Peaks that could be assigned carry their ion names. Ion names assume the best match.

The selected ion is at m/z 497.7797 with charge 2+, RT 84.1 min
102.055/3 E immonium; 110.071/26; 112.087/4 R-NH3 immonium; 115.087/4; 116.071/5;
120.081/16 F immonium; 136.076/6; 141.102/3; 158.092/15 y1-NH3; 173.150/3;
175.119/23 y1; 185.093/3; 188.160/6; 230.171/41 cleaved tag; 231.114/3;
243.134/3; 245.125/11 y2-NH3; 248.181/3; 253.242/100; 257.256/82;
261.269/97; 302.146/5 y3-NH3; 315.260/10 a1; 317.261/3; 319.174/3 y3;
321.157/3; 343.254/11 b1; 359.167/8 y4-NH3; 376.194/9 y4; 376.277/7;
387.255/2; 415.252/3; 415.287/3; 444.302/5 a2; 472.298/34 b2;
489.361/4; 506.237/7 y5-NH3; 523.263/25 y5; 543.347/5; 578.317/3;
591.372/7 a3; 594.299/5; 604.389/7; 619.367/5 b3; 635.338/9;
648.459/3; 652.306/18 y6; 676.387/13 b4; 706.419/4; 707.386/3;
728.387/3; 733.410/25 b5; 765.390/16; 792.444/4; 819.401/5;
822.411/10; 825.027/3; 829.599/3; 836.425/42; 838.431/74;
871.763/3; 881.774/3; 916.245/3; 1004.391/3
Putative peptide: (+229.16)-LEFGGSR
Estimated probability: 99%
Calculated monoisotopic mass: 993.5446 Da; Precursor error: +0.2 ppm; Share of listed intensity explained: 34%; Backbone bonds with an ion: 6 of 6; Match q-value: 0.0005; Protein match: Omega-crystallin (MGAL_10B070892, A0A8B6GTS1); Location: 362-368

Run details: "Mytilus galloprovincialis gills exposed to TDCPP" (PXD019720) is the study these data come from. Taxonomy: Mytilus galloprovincialis. The sample: run type: fraction series; material: gills; mixed conditions: control, solvent control (acetone) and TDCPP 10 µg/L at 7 and 28 days; extract: high pH reversed-phase peptide fraction; fraction: fraction 5. Cleavage enzyme: trypsin. Spectra were acquired on LTQ Orbitrap Elite.